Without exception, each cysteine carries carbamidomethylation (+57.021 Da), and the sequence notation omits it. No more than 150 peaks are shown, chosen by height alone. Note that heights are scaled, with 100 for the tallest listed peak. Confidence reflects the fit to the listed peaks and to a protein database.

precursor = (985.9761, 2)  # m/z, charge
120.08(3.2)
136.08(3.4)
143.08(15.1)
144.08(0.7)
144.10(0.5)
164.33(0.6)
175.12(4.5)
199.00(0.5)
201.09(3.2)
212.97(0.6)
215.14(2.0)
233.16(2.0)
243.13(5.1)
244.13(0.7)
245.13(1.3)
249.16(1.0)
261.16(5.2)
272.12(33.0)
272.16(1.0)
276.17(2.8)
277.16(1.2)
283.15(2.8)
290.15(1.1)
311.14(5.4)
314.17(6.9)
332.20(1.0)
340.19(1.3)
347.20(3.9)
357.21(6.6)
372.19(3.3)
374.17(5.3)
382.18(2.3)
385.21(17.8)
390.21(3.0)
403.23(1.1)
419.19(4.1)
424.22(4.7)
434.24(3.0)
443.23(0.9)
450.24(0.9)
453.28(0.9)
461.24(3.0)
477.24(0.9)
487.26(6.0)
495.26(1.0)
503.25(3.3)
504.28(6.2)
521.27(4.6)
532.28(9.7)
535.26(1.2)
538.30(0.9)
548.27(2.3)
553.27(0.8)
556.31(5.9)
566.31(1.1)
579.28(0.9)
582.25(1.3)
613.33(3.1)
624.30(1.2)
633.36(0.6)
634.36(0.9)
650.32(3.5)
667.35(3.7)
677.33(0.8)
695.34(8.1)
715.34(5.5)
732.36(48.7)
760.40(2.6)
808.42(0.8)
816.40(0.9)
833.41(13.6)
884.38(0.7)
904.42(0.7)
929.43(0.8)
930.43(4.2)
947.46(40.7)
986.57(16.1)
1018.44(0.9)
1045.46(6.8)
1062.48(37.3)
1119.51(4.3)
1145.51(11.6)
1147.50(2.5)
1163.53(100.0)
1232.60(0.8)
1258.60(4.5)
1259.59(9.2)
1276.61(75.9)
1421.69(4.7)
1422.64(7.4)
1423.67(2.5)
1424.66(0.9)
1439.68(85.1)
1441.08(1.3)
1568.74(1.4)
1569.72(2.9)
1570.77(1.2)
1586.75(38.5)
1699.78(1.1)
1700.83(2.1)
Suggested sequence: AAELFYLTDNTPNSSATR, 99%
Formula: C85H131N23O31
Calculated monoisotopic mass: 1969.9381 Da
Intensity explained: 86%
Bond coverage: 15 of 17
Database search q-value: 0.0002
Protein: Ubiquinone biosynthesis protein (LOC113496685, A0A7E5VTY3)
Position in protein: 220-237
Protein's organism: Trichoplusia ni
Ions assigned: {"120.08": "immonium F", "136.08": "immonium Y", "143.08": "b2", "144.08": "b2 iso1", "175.12": "y1", "201.09": "internal-AE", "215.14": "internal-LT", "233.16": "internal-LF-CO", "243.13": "internal-EL", "244.13": "a3", "249.16": "internal-YL-CO", "261.16": "internal-LF", "272.12": "b3", "276.17": "y2", "277.16": "internal-YL", "283.15": "internal-FY-CO", "311.14": "internal-FY", "314.17": "internal-AEL", "347.20": "y3", "357.21": "a4", "385.21": "b4", "424.22": "internal-LFY", "434.24": "y4", "461.24": "internal-AELF", "504.28": "a5", "521.27": "y5", "532.28": "b5", "667.35": "a6", "677.33": "b6-H2O", "695.34": "b6", "715.34": "y7-NH3", "732.36": "y7", "808.42": "b7", "833.41": "y8", "930.43": "y9-NH3", "947.46": "y9", "1045.46": "y10-NH3", "1062.48": "y10", "1145.51": "y11-H2O", "1163.53": "y11", "1258.60": "y12-H2O", "1259.59": "y12-NH3", "1276.61": "y12", "1422.64": "y13-NH3", "1439.68": "y13", "1568.74": "y14-H2O", "1569.72": "y14-NH3", "1586.75": "y14"}

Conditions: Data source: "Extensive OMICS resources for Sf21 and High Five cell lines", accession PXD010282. Species in the dataset: Spodoptera frugiperda and Trichoplusia ni. Conditions of this sample: strain: High Five; material: cells; extract: tryptic peptides, high pH reversed-phase prefractionated; method: MaxQuant Andromeda peak list, HCD FTMS. Digestion was done with trypsin. Multiply charged fragments may be listed at their singly charged m/z, since the data were charge-deconvoluted.